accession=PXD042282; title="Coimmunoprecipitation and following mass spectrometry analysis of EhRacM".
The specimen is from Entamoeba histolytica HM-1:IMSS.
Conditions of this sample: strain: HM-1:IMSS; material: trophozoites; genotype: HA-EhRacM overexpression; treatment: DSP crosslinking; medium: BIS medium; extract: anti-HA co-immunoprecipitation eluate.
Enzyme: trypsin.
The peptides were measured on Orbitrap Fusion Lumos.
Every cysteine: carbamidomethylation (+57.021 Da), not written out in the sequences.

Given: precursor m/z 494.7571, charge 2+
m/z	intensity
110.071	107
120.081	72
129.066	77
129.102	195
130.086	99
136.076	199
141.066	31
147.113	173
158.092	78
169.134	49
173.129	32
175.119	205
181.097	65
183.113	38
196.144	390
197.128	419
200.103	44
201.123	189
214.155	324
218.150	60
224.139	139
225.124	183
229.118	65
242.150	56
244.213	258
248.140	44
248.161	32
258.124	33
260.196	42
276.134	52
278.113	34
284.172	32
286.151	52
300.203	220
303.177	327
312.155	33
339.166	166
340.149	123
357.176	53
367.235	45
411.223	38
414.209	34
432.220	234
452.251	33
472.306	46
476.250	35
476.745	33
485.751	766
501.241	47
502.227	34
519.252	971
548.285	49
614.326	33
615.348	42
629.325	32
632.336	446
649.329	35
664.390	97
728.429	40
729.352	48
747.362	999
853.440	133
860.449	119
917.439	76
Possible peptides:
1. QLDLSEGAR, 99%
Molecular formula: C40H69N13O16; Calculated monoisotopic mass: 987.4985 Da; Share of listed intensity explained: 63%; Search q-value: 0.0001; Organism: Entamoeba histolytica; Observed mass: 987.500 Da; Order not fixed by the main ion series: G7-A8
Peak assignments:
747.362 → y7
519.252 → y5
485.751 → parent-H2O(2+)
632.336 → y6
303.177 → y3
214.155 → a2
432.220 → y4
175.119 → y1
201.123 → internal-LS
225.124 → b2-NH3
339.166 → b3-H2O
224.139 → b2-H2O
340.149 → b3-NH3
860.449 → y8
158.092 → y1-NH3
129.066 → internal-GA
229.118 → internal-LD
242.150 → b2
357.176 → b3
286.151 → y3-NH3
729.352 → y7-H2O
501.241 → y5-H2O
183.113 → internal-LS-H2O
414.209 → y4-H2O
502.227 → y5-NH3
452.251 → b4-H2O
614.326 → y6-H2O
173.129 → internal-LS-CO